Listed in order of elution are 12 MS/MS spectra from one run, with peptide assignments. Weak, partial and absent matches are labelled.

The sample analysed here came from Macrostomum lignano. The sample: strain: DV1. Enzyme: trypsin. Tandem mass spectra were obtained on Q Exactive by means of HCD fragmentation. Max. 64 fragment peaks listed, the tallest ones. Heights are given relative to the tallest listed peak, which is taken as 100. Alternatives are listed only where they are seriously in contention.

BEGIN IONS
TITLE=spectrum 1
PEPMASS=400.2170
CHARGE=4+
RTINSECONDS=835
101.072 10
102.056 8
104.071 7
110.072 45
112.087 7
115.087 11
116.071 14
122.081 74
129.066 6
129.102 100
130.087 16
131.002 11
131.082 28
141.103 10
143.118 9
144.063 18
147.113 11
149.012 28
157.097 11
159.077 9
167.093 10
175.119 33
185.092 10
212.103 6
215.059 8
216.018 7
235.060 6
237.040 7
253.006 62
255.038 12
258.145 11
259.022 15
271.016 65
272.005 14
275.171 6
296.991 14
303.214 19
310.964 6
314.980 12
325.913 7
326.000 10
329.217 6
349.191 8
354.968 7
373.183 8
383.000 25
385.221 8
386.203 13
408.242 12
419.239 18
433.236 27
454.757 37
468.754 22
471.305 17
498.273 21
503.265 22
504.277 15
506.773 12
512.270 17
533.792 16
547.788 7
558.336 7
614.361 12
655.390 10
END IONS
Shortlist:
  SREPARPAASATQQK (prob. 0.98)
Molecular formula: C65H112N24O23
Calculated monoisotopic mass: 1596.8332 Da
Precursor mass error: +3.5 ppm
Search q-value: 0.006
Observed mass: 1596.839 Da
Order not fixed by the main ion series: S1-E3, P4-R6, P7-A8, T12-Q13
Interpreted peaks: 147.113 is y1 | 275.171 is y2 | 504.277 is y4 | 373.183 is b3 | 349.191 is b6++ | 433.236 is b8++ | 468.754 is b9++ | 512.270 is b10++ | 547.788 is b11++ | 129.102 is y1-H2O | 130.087 is y1-NH3 | 258.145 is y2-NH3 | 385.221 is y3-H2O | 386.203 is y3-NH3 | 503.265 is b10-H2O++ | 101.072 is immonium Q | 102.056 is immonium E | 112.087 is immonium R-NH3

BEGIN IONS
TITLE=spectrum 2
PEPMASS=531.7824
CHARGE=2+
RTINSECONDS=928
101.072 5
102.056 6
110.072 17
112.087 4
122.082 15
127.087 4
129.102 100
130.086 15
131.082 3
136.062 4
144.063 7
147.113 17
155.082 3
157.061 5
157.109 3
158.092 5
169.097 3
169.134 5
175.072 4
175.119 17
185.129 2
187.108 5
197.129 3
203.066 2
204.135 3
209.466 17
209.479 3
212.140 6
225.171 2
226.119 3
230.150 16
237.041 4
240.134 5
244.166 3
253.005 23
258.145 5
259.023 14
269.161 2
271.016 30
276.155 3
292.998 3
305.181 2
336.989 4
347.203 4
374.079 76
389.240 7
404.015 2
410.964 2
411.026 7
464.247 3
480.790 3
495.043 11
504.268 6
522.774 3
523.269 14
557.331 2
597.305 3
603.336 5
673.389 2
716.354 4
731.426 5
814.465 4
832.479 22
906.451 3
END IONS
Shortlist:
  RLTESEATR (prob. 0.35)
Observed mass: 1061.550 Da
Interpreted peaks: 175.119 is y1 | 347.203 is y3 | 906.451 is y8 | 716.354 is b6 | 157.109 is y1-H2O | 158.092 is y1-NH3 | 522.774 is precursor-H2O++ | 523.269 is precursor-NH3++ | 102.056 is immonium E | 112.087 is immonium R-NH3

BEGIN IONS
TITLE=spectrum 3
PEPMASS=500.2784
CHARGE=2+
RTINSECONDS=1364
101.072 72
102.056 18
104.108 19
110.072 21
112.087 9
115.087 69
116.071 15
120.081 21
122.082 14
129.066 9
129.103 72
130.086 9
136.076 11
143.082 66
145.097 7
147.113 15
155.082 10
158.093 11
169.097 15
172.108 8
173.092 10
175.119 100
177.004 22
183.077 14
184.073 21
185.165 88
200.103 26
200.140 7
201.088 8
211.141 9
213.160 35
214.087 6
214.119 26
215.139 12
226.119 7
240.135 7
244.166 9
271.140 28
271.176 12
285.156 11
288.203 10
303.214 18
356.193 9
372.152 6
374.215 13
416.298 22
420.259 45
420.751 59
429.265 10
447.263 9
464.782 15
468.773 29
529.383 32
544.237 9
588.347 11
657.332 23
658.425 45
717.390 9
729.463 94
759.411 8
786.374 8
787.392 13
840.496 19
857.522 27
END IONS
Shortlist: unassigned
Observed mass: 998.542 Da

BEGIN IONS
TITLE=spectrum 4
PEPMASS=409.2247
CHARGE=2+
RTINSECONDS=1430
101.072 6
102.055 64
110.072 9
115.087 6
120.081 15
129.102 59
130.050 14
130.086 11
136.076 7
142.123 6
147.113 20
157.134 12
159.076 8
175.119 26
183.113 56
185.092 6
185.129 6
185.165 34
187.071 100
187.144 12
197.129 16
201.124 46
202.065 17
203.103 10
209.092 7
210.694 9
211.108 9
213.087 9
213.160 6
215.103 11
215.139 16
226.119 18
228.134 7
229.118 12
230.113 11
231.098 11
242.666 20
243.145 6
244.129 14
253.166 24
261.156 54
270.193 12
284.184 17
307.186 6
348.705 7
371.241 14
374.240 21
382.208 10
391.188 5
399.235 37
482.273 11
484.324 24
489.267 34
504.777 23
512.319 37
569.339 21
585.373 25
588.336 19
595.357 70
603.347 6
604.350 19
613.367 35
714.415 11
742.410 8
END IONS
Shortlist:
  LRELTEG (prob. 0.55)
Observed mass: 816.435 Da
Interpreted peaks: 270.193 is b2 | 399.235 is b3 | 512.319 is b4 | 613.367 is b5 | 307.186 is b5++ | 742.410 is b6 | 187.071 is y2-H2O | 253.166 is b2-NH3 | 382.208 is b3-NH3 | 595.357 is b5-H2O | 371.241 is a3 | 484.324 is a4 | 585.373 is a5 | 714.415 is a6 | 102.055 is immonium E

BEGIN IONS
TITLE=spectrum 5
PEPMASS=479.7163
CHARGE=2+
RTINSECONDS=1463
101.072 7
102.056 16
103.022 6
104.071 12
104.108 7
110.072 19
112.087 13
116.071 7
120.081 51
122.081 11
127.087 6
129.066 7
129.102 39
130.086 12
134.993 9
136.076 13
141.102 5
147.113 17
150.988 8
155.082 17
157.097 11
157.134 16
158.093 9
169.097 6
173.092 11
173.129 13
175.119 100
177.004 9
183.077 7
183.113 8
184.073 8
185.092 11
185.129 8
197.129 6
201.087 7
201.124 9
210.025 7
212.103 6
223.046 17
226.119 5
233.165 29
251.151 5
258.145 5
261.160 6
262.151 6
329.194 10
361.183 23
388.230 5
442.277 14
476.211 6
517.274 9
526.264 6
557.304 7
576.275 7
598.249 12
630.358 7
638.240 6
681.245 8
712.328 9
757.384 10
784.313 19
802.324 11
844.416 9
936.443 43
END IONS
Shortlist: none found
Observed mass: 957.418 Da

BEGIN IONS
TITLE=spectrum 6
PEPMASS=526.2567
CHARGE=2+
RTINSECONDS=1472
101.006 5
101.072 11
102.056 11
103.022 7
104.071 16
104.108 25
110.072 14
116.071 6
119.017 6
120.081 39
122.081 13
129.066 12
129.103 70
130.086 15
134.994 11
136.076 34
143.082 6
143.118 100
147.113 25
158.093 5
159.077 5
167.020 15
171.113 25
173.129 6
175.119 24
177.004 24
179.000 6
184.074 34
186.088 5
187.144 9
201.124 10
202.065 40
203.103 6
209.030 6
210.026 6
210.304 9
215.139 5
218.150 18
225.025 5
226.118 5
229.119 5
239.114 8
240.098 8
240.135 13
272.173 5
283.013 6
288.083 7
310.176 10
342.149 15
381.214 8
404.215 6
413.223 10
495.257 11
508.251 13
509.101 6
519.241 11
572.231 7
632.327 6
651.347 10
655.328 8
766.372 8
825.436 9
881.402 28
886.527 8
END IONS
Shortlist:
  AVDDGVNAYK (prob. 0.98)
Molecular formula: C45H70N12O17
Calculated monoisotopic mass: 1050.4982 Da
Precursor mass error: +0.6 ppm
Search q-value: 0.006
Observed mass: 1050.499 Da
Order not fixed by the main ion series: A1-V2, G5-V6
Interpreted peaks: 147.113 is y1 | 310.176 is y2 | 381.214 is y3 | 495.257 is y4 | 651.347 is y6 | 766.372 is y7 | 881.402 is y8 | 171.113 is b2 | 129.103 is y1-H2O | 130.086 is y1-NH3 | 143.118 is a2 | 288.083 is int DDG | 136.076 is immonium Y

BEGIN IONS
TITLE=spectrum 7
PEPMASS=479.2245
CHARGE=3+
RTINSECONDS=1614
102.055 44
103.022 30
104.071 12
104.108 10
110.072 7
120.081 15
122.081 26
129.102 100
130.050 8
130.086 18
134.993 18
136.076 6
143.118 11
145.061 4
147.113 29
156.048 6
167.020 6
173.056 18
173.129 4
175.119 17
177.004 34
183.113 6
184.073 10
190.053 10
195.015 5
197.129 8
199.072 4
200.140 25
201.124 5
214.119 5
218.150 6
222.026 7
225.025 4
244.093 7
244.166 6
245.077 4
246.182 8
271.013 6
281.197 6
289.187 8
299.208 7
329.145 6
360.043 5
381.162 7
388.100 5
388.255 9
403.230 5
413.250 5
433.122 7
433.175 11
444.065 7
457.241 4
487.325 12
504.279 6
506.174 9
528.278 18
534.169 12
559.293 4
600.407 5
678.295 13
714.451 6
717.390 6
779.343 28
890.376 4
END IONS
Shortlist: unassigned
Observed mass: 1434.652 Da

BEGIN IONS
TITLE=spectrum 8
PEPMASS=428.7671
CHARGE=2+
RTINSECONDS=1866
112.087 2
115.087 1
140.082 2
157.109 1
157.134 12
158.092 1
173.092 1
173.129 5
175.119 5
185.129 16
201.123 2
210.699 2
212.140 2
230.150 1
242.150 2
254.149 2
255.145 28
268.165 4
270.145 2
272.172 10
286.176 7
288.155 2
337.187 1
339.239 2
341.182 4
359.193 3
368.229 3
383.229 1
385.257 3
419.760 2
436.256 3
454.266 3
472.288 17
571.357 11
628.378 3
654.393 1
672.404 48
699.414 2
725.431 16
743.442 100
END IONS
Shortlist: no peptide assigned
Observed mass: 855.520 Da

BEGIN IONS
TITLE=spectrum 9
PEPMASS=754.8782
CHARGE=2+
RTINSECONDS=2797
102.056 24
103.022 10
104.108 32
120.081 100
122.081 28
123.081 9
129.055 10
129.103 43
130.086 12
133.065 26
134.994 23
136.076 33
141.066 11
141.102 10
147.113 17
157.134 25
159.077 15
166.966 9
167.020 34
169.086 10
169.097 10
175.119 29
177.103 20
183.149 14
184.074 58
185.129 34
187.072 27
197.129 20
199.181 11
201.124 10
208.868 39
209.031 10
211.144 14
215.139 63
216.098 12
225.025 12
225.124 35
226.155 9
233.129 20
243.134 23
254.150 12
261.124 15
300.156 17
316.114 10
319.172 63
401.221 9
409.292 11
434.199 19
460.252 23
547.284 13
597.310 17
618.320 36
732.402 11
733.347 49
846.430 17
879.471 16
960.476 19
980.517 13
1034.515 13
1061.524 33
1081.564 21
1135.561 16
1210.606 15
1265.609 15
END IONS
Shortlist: no reliable match
Observed mass: 1507.742 Da
Some peaks fit a peptide that may have been co-isolated: ELGFTNIDAIDGSR (2+, m/z 754.37): 175.119 is y1 | 243.134 is b2 | 300.156 is b3 | 319.172 is y3 | 434.199 is y4 | 547.284 is y5 | 618.320 is y6 | 733.347 is y7 | 846.430 is y8 | 960.476 is y9 | 1061.524 is y10 | 1265.609 is y12

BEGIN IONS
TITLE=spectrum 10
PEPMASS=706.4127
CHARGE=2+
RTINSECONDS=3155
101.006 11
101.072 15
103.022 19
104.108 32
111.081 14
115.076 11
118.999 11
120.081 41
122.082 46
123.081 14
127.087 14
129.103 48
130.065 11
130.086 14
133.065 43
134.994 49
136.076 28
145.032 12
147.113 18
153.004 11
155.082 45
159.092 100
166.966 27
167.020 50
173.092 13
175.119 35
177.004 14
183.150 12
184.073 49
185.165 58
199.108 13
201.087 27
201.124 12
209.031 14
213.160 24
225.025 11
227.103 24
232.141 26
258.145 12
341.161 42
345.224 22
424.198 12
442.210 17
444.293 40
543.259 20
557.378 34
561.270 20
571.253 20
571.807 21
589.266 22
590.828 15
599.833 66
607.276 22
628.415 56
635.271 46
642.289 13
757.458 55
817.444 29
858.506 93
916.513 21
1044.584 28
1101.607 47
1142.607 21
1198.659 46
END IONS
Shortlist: no peptide assigned
Observed mass: 1410.811 Da

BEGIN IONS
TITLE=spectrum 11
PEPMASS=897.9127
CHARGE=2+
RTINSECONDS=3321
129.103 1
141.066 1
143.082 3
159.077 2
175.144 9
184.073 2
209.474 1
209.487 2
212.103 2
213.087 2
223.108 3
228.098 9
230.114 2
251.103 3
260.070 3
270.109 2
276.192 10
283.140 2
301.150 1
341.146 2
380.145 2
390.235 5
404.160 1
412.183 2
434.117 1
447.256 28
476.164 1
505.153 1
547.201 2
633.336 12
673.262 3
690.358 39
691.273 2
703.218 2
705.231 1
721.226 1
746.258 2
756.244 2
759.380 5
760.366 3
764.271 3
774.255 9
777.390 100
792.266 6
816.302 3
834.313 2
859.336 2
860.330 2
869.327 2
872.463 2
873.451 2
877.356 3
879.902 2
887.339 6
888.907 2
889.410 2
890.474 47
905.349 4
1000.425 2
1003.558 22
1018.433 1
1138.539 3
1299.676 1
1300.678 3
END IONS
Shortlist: unassigned
Observed mass: 1793.811 Da

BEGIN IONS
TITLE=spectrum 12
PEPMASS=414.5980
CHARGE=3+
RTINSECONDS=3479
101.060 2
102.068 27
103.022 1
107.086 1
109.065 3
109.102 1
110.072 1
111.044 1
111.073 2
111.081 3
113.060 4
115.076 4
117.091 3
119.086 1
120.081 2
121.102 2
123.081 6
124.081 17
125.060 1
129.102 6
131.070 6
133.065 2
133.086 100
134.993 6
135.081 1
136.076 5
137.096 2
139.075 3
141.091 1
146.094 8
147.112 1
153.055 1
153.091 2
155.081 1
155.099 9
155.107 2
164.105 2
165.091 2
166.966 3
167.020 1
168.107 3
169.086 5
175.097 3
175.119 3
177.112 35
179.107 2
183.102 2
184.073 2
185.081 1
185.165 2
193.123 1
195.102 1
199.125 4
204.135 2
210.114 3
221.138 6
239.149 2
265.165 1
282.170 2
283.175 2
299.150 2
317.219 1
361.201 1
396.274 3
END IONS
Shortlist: unidentified
Observed mass: 1240.772 Da